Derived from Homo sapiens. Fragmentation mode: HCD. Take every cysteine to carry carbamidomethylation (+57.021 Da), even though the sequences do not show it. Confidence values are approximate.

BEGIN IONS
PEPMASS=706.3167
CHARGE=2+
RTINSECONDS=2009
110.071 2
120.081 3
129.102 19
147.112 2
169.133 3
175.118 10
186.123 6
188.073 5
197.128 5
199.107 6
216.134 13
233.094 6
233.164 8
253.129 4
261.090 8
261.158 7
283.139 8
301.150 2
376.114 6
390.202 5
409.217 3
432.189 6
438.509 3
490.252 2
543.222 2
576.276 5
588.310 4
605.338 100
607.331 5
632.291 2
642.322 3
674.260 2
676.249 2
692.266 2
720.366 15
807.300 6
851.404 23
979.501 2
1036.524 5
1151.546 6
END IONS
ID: MEDGKMDPVAYR (almost certain, 99%)
PTMs: none
Chemical formula: C59H94N16O20S2
Precursor error: -5.9 ppm
Protein: Glutamine--tRNA ligase (QARS1, P47897)
Species: Homo sapiens
Measured neutral mass: 1410.619 Da
Order not shown by the fragments: M1-E2, P8-V9, A10-Y11
Peak assignments: 169.133 = internal PV-CO, 175.118 = y1, 186.123 = internal GK, 197.128 = internal PV, 233.094 = a2, 261.090 = b2, 301.150 = internal DGK, 376.114 = b3, 409.217 = y3, 432.189 = internal DGKM, 490.252 = y8^2+, 543.222 = b5-H2O, 576.276 = y10^2+, 588.310 = y5-NH3, 605.338 = y5, 632.291 = y11-NH3^2+, 674.260 = b6-H2O, 692.266 = b6, 720.366 = y6, 807.300 = b7, 851.404 = y7, 979.501 = y8, 1036.524 = y9, 1151.546 = y10